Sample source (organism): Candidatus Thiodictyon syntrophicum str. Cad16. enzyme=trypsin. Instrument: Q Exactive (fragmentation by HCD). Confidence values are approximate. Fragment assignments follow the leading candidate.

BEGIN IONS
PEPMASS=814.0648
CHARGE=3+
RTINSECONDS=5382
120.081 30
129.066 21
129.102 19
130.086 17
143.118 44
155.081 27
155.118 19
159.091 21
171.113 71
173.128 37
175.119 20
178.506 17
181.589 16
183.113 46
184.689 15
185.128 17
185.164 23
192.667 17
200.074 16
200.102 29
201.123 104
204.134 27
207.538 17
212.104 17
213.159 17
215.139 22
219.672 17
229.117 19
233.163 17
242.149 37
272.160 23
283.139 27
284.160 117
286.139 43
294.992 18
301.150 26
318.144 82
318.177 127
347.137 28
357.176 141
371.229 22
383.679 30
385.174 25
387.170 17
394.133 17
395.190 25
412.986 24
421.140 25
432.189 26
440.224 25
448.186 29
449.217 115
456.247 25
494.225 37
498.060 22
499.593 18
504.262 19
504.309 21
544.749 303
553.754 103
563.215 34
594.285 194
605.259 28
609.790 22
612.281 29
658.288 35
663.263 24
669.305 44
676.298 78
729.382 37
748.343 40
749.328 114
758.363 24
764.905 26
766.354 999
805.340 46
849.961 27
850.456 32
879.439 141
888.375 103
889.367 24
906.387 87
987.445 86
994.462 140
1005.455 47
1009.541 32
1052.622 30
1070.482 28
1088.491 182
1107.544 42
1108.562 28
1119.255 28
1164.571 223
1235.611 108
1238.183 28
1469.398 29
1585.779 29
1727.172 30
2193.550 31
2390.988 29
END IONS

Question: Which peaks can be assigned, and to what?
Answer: 204.13 = y2 +GK | 318.18 = y3 +N | 449.22 = y4 +M | 612.28 = y5 +Y | 669.31 = y6 +G | 766.35 = y7 +P | 383.68 = y7++ | 879.44 = y8 +I | 440.22 = y8++ | 994.46 = y9 +D | 1107.54 = y10 +L | 1164.57 = y11 +G | 1235.61 = y12 +A | 200.10 = b3 +AAG | 347.14 = b4 +M[+15.9949] | 448.19 = b5 +T | 563.22 = b6 +D | 676.30 = b7 +I | 805.34 = b8 +E | 906.39 = b9 +T | 1005.46 = b10 +V | 129.10 = y1-H2O | 130.09 = y1-NH3 | 301.15 = y3-NH3 | 432.19 = y4-NH3 | 749.33 = y7-NH3 | 609.79 = y12-NH3++ | 283.14 = b4-CH4SO | 658.29 = b7-H2O | 888.38 = b9-H2O | 987.45 = b10-H2O | 1088.49 = b11-H2O | 129.07 = internal AG | 143.12 = internal VA-CO | 155.08 = internal PG | 171.11 = internal VA | 173.13 = internal TV-CO | 183.11 = internal TV-H2O | 201.12 = internal TV | 229.12 = internal DI | 242.15 = internal AGL | 272.16 = internal TVA | 286.14 = internal GLD | 318.14 = internal PGY | 357.18 = internal AGLD | 371.23 = internal VTVA | 421.14 = internal GM[+15.9949]TD

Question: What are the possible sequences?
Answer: AAGM[+15.9949]TDIETVTVAGLDIPGYMNGK (prob. 0.99)

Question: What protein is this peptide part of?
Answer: Pyridine nucleotide-disulfide oxidoreductase (THSYN_19115, A0A2K8UCQ2), residues 363 to 386.

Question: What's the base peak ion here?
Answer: m/z 766.354 represents y7, namely the last 7 residues (PGYMNGK), charge 1+.

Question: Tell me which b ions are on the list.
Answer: b3, b4, b5, b6, b7, b8, b9 and b10.

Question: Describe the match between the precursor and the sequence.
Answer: The expected m/z is 814.0627, making the error +2.6 ppm.